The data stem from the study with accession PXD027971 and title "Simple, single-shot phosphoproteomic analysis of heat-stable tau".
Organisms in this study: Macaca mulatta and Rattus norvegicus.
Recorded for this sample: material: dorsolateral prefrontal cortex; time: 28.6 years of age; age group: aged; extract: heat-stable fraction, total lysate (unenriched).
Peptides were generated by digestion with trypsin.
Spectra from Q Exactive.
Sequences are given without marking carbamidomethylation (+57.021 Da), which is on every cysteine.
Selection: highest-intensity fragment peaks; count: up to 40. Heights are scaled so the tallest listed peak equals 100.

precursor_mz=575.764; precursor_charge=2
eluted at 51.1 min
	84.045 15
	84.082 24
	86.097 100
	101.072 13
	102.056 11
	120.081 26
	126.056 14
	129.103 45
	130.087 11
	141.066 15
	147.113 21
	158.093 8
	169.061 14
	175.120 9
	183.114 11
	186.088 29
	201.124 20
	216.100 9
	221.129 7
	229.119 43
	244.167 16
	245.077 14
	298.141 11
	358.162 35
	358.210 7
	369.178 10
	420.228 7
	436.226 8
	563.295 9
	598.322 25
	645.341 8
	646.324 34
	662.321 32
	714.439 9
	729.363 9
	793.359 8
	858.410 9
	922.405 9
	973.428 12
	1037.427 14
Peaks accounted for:
| m/z | ion |
|---|---|
| 147.113 | y1 +K |
| 436.226 | y4 +AAM[+15.9949] |
| 662.321 | y6 +PE |
| 793.359 | y7 +M |
| 922.405 | y8 +E |
| 1037.427 | y9 +D |
| 229.119 | b2 +ID |
| 358.162 | b3 +E |
| 129.103 | y1-H2O |
| 130.087 | y1-NH3 |
| 598.322 | y6-CH4SO |
| 729.363 | y7-CH4SO |
| 858.410 | y8-CH4SO |
| 973.428 | y9-CH4SO |
| 201.124 | a2 |
| 245.077 | DE internal |
| 298.141 | PEA internal |
| 369.178 | PEAA internal |
| 84.045 | imm E-H2O |
| 84.082 | imm K-NH3 |
| 86.097 | imm L/I |
| 102.056 | imm E |
Likeliest peptide: IDEMPEAAM[+15.9949]K (50%); else IDEM[+15.9949]PEAAMK (40%)
Measured neutral mass: 1149.513 Da